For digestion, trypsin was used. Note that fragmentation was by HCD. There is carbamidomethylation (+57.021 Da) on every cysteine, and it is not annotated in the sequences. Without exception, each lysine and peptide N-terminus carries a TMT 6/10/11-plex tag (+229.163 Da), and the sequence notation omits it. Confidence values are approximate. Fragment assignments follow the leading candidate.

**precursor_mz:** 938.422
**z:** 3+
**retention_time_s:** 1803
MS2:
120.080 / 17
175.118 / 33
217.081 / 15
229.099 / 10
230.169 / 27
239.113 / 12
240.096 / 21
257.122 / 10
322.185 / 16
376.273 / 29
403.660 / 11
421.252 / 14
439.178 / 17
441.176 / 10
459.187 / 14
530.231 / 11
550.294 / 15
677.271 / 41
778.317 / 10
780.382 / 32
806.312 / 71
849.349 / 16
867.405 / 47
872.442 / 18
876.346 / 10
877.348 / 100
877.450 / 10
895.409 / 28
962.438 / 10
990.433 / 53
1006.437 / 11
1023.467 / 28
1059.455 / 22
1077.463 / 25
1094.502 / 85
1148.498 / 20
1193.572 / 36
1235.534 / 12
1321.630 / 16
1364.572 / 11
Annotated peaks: 120.08 [imm(F)], 175.12 [y(1)], 217.08 [SE internal], 230.17 [tag ion], 257.12 [QQ internal], 322.19 [y(2)], 421.25 [y(3)], 550.29 [y(4)], 677.27 [b(4)], 778.32 [a(5)], 780.38 [y(6)], 806.31 [b(5)], 849.35 [a(6)], 877.35 [b(6)], 895.41 [y(7)], 962.44 [a(7)], 990.43 [b(7)], 1006.44 [y(8)-NH3], 1023.47 [y(8)], 1059.46 [b(8)-H2O], 1077.46 [b(8)], 1094.50 [y(9)], 1148.50 [b(9)], 1193.57 [y(10)], 1235.53 [b(10)], 1321.63 [y(11)], 1364.57 [b(11)]
Peptide: GDCDEALSASEQQVAQDTEEVFR
Assignment confidence: 0.99
Other contenders: -
Molecular formula: C112[13C]4H182N31[15N]O47S
Cleavages seen: 18 of 22
Observed mass: 2812.244 Da
Stretches of unproven order: G1-D4, T18-E19